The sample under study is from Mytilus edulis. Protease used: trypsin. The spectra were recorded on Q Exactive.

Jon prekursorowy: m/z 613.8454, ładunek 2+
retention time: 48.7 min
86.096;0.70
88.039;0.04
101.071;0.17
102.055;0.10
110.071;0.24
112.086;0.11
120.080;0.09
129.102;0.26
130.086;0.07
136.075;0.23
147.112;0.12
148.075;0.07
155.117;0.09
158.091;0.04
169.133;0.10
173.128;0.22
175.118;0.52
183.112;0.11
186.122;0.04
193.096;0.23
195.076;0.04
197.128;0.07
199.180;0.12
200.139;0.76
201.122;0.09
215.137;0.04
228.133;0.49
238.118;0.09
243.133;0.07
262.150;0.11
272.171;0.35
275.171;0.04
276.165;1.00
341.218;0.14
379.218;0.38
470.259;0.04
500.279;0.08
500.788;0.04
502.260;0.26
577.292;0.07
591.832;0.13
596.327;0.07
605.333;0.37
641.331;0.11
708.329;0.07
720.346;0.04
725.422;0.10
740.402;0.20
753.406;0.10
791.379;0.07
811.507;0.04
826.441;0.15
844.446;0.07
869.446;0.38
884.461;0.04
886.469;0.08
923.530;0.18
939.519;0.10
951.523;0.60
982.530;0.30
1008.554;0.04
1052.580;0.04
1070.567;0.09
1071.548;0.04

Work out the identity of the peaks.
276.165 (y2); 200.139 (a2); 86.096 (immonium L/I); 951.523 (b8); 175.118 (y1); 228.133 (b2); 379.218 (y6(2+)); 869.446 (y7-17); 605.333 (p-17(2+)); 982.530 (y8-17); 502.260 (y4); 740.402 (y6-17); 923.530 (a8); 341.218 (b3); 112.086 (immonium R-17); 641.331 (y5-17); 102.055 (immonium E); 725.422 (b6); 886.469 (y7); 500.279 (y8(2+)); 243.133 (int(IE)); 470.259 (b4); 215.137 (int(IE-28)); 158.091 (y1-17)

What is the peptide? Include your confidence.
1. NLIEVRPETR 99%

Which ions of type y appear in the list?
y1, y2, y4, y6, y7 and y8.

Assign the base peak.
m/z 276.165 is y2: the last 2 residues (TR), charge 1+.